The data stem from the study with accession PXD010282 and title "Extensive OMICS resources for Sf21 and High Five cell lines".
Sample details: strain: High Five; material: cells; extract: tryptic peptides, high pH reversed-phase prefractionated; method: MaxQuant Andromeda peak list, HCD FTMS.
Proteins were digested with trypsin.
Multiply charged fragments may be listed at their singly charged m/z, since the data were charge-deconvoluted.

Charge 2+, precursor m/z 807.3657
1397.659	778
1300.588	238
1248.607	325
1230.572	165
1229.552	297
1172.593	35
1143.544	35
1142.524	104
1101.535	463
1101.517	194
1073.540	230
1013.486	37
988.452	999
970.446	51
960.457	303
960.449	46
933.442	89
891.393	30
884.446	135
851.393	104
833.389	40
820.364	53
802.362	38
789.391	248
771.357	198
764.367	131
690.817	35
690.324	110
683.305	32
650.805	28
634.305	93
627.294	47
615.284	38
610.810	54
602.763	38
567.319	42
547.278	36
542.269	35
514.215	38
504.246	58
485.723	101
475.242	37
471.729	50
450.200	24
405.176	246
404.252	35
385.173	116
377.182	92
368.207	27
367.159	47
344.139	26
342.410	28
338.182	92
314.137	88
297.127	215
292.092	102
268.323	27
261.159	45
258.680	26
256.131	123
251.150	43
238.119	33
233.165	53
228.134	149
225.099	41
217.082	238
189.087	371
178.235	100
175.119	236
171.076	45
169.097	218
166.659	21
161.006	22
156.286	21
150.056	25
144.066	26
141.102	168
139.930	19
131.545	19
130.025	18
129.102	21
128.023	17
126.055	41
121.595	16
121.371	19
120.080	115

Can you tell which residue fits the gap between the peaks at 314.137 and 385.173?
Gap: 71.036 | Match: alanine (A) | Residue mass: 71.037

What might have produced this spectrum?
1. SEPASEELHSHLFM (confidence 99%)

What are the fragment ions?
immonium F 120.080; y1 150.056; a2 189.087; b2 217.082; int. PAS-H2O 238.119; int. PAS 256.131; y2 297.127; b3 314.137; int. LHS 338.182; b4-H2O 367.159; b4 385.173; int. LHSH 475.242; int. PASEE 514.215; y4 547.278; b11^2 602.763; y10^2 615.284; y5 634.305; y11^2 650.805; y12-H2O^2 690.324; y6 771.357; y7 884.446; y8 1013.486; y9 1142.524; y10 1229.552; y11 1300.588; y12 1397.659

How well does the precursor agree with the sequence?
m/z (calc) = 807.3669; error = -1.4 ppm.

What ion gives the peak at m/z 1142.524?
It is y9 at m/z 1142.524: the last 9 residues (EELHSHLFM), charge 1+.